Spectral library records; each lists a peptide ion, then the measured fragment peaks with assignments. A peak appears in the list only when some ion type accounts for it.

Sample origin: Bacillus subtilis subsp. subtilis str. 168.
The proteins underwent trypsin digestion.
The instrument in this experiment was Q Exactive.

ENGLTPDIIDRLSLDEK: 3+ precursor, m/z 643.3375
102.056	18	a1
129.103	55	y1-H2O
130.086	49	y1-NH3
143.118	42	int GL-CO
147.113	63	y1
171.113	53	int GL
185.093	10	int PD-CO
201.126	15	int LS
213.088	28	int PD
226.082	66	b2-H2O
244.095	10	b2
258.146	71	y2-H2O
272.162	10	int GLT
276.157	69	y2
283.105	26	b3-H2O
301.114	12	b3
314.136	10	int TPD
326.171	18	int PDI
391.187	18	y3
497.235	20	b5-H2O
504.264	13	y4
1413.755	100	y12
1514.814	58	y13
Certainty: near certain, 99%